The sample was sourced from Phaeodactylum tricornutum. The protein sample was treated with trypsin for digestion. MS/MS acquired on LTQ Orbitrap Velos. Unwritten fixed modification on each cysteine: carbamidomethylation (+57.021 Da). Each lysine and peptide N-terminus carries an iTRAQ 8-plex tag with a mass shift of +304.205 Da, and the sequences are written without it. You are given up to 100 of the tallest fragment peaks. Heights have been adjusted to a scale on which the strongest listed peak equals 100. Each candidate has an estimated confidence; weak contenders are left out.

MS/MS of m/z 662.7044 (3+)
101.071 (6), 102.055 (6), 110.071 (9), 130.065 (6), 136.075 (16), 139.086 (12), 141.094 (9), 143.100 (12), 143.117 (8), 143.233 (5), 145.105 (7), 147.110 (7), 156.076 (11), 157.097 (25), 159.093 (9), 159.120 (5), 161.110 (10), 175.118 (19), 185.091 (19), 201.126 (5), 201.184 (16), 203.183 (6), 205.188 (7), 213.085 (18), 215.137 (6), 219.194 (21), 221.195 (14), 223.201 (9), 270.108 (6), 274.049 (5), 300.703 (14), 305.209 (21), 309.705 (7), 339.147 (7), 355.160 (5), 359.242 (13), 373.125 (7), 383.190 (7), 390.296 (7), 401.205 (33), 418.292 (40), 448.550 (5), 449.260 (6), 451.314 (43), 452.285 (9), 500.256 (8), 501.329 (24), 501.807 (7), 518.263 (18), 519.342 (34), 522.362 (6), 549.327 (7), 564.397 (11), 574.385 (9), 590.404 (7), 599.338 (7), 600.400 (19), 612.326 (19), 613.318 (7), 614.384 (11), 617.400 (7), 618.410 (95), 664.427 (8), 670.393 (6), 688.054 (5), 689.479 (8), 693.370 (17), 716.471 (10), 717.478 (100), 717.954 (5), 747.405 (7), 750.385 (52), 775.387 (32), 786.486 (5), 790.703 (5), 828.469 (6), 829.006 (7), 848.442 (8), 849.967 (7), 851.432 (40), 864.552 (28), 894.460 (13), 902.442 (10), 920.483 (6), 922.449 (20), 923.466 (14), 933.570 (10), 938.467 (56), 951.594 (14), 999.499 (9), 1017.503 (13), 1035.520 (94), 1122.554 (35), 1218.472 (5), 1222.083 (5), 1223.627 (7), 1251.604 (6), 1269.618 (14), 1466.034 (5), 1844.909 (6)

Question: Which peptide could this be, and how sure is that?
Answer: {"LTVVFSPSTGGSNFIR": "99%"}

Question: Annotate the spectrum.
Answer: 175.118 -> y1, 693.370 -> y6, 750.385 -> y7, 851.432 -> y8, 938.467 -> y9, 1035.520 -> y10, 518.263 -> y10++, 1122.554 -> y11, 1269.618 -> y12, 418.292 -> b1, 519.342 -> b2, 618.410 -> b3, 717.478 -> b4, 864.552 -> b5, 1017.503 -> y10-H2O, 1251.604 -> y12-H2O, 501.329 -> b2-H2O, 600.400 -> b3-H2O, 933.570 -> b6-H2O, 390.296 -> a1, 689.479 -> a4, 157.097 -> SP-CO internal, 185.091 -> SP internal, 305.209 -> intact tag

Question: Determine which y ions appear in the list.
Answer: y1, y6, y7, y8, y9, y10, y11 and y12.

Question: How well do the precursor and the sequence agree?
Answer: theoretical_mz=662.7036; error=+1.3 ppm.

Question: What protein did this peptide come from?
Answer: Transmembrane protein (PTTT1_LOCUS1261, A0A8J9X2D3), residues 239 to 254.